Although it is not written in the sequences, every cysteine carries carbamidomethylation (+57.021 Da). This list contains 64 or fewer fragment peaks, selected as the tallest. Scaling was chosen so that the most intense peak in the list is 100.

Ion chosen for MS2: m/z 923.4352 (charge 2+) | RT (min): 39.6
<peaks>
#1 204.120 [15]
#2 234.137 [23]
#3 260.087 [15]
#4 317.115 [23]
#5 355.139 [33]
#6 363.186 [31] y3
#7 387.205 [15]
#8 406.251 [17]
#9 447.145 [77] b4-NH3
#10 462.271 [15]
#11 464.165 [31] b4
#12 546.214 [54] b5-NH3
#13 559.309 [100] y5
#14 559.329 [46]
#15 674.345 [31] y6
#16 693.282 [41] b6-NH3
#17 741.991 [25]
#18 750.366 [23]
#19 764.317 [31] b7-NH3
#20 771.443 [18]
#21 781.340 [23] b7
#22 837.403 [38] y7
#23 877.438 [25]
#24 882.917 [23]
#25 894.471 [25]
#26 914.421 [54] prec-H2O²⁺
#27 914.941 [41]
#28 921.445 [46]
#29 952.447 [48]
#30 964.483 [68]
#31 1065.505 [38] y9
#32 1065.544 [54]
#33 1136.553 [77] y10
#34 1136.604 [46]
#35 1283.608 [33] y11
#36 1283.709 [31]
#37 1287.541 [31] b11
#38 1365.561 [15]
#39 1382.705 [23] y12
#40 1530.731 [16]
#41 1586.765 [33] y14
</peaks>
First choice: QMGM[+15.9949]VFALDYDPVESK
Estimated probability: 90%
Other candidates: QM[+15.9949]GMVFALDYDPVESK, probability 10%
Mods: oxidation on M4; Molecular formula: C81H124N18O27S2; Theoretical neutral mass: 1844.8325 Da; Share of listed intensity explained: 51%; Bond coverage: 9 of 15; Protein match: Pro-epidermal growth factor (Egf, P01132); Location: 516-531; Protein's organism: Mus musculus; Neutral mass: 1844.856 Da

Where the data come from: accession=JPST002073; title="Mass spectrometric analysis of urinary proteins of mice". This one is from Mus musculus. Sample conditions: material: urine. Enzyme: trypsin. The experiment used TripleTOF 5600 as its mass spectrometer.